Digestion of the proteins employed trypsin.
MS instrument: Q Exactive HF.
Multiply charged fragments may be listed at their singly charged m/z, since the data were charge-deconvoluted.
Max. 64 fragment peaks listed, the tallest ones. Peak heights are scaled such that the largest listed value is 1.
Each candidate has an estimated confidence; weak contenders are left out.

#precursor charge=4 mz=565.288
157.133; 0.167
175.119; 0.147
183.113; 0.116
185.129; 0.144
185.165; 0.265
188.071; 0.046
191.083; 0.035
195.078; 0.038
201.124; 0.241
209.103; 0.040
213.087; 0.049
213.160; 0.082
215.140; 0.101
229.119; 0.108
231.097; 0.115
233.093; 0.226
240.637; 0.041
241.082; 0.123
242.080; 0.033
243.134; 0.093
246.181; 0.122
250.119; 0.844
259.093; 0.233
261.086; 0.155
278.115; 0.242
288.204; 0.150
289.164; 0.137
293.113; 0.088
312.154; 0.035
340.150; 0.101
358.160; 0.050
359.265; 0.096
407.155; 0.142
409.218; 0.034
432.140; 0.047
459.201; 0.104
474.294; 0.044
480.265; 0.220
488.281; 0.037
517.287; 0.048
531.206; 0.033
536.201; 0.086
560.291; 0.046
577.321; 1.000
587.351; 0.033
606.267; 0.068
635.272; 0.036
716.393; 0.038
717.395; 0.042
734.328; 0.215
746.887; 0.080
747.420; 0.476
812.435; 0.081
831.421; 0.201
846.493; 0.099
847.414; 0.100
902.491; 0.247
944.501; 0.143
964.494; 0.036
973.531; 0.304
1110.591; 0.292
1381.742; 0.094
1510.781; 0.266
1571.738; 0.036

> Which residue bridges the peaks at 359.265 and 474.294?
Observed difference: 115.029. Matching residue: aspartate (D). Residue mass: 115.027.

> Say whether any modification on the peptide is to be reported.
No reportable modification.

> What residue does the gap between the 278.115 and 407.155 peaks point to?
gap=129.040; residue=glutamate (E); residue mass=129.043

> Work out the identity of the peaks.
{"246.181": "y2", "359.265": "y3", "474.294": "y4", "902.491": "y8", "973.531": "y9", "1110.591": "y10", "1381.742": "y13", "1510.781": "y14", "812.435": "y15^2", "278.115": "b2", "407.155": "b3", "536.201": "b4", "635.272": "b5", "746.887": "y14-H2O^2", "261.086": "b2-NH3", "250.119": "a2", "340.150": "internal EEV-H2O", "358.160": "internal EEV", "409.218": "internal TAVH"}

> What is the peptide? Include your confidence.
NYEEVIETAVHAGKNEDLVK - 99%

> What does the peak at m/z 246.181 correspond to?
Ion y2 is the peak at m/z 246.181: the last 2 residues (VK), charge 1+.

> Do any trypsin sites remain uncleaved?
Cleavage was missed after K14, for a total of 1.